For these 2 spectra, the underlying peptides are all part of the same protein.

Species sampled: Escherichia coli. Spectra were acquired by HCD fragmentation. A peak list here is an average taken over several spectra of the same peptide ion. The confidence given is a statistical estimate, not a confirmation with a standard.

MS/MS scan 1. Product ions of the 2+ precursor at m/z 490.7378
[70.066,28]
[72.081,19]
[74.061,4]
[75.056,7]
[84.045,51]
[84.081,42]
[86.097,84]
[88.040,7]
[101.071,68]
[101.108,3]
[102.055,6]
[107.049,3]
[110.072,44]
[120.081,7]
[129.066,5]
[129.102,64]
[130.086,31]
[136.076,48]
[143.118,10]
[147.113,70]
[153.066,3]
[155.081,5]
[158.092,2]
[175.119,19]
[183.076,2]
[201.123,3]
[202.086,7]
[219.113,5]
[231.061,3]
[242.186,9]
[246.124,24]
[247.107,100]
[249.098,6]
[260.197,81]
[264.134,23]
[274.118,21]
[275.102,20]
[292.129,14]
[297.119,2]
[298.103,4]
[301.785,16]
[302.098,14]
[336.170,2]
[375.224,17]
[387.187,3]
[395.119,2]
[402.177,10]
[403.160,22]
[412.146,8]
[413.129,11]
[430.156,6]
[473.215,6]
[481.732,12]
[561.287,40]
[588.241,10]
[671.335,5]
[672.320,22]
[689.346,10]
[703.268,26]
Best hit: QYQADDLK [0.99]
Labelled peaks: 84.045 = Q-NH3 immonium, 84.081 = K-NH3 immonium, 86.097 = L/I immonium, 88.040 = D immonium, 101.071 = a1, 101.108 = K immonium, 129.102 = y1-H2O, 130.086 = y1-NH3, 136.076 = Y immonium, 147.113 = y1, 231.061 = DD internal, 242.186 = y2-H2O, 260.197 = y2, 264.134 = a2, 274.118 = b2-H2O, 275.102 = b2-NH3, 292.129 = b2, 302.098 = ADD internal, 336.170 = y6-H2O++, 375.224 = y3, 402.177 = b3-H2O, 403.160 = b3-NH3, 430.156 = QADD internal, 473.215 = b4-H2O, 481.732 = precursor-H2O++, 561.287 = y5, 588.241 = b5-H2O, 671.335 = y6-H2O, 672.320 = y6-NH3, 689.346 = y6, 703.268 = b6-H2O

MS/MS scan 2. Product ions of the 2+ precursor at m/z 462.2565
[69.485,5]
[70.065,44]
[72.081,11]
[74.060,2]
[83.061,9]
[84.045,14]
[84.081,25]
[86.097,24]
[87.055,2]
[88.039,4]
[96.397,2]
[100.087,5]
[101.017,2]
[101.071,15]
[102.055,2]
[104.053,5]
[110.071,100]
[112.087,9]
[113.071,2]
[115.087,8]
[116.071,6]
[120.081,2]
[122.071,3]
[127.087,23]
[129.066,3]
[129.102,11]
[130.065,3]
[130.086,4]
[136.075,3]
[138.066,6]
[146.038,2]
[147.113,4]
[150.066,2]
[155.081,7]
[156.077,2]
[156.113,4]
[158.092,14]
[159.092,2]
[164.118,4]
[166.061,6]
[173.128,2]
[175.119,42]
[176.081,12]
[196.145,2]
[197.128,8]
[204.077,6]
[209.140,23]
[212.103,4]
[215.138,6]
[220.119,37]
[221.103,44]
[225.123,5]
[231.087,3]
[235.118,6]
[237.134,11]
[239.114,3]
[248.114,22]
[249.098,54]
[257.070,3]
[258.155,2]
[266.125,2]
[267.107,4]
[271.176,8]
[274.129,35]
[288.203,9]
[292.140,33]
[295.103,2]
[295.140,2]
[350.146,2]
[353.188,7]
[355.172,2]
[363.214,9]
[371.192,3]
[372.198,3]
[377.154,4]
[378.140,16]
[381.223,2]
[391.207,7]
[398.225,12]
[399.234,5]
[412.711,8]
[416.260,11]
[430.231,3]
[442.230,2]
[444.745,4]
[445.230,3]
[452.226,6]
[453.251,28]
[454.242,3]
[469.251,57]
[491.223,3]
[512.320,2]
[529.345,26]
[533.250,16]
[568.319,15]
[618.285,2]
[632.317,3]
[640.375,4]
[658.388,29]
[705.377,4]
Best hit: QHELQLR [0.99]
Labelled peaks: 84.045 = E-H2O immonium, 86.097 = L/I immonium, 101.071 = a1, 102.055 = E immonium, 110.071 = H immonium, 112.087 = R-NH3 immonium, 158.092 = y1-NH3, 175.119 = y1, 248.114 = b2-H2O, 249.098 = b2-NH3, 266.125 = b2, 271.176 = y2-NH3, 288.203 = y2, 371.192 = ELQ internal, 377.154 = b3-H2O, 378.140 = b3-NH3, 398.225 = y6++, 399.234 = y3-NH3, 416.260 = y3, 453.251 = precursor-H2O++, 491.223 = b4-NH3, 512.320 = y4-NH3, 529.345 = y4, 640.375 = y5-H2O, 658.388 = y5

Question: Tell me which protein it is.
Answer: Translocation and assembly module subunit TamB (tamB, P39321).

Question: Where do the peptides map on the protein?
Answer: QYQADDLK (370-377), QHELQLR (637-643).

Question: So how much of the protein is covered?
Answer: Sequence coverage: 15/1259 residues, 1%.